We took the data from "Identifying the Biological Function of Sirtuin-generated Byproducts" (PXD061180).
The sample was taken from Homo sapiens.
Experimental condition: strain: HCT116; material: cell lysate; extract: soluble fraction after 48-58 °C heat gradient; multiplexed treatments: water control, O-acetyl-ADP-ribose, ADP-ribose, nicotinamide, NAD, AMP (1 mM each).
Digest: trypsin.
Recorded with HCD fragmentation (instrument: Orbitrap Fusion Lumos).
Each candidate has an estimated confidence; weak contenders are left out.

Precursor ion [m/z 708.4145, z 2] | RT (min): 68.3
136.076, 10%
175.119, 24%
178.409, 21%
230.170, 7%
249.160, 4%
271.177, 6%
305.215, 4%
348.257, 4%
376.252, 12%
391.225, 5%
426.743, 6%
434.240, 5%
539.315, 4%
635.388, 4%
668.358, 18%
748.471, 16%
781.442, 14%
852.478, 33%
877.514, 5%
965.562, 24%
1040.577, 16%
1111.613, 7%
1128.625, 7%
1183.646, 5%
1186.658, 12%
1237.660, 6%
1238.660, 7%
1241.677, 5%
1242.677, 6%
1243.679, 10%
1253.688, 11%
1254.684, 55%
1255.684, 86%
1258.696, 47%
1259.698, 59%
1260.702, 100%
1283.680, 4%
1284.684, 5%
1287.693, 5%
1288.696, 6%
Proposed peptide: (tmtpro)-AYELALYLR - 0.99
Precursor mass error: -0.0 ppm | Bonds covered: 8 of 8 | Residues the ladder does not order: none
Identified fragments:
m/z 852.478: b5
m/z 175.119: y1
m/z 965.562: b6
m/z 668.358: b3
m/z 1040.577: y8
m/z 748.471: y6
m/z 781.442: b4
m/z 376.252: b1
m/z 136.076: immonium Y
m/z 1128.625: b7
m/z 271.177: y2-NH3
m/z 434.240: y3-NH3
m/z 877.514: y7
m/z 305.215: tag ion
m/z 539.315: b2
m/z 635.388: y5
m/z 348.257: a1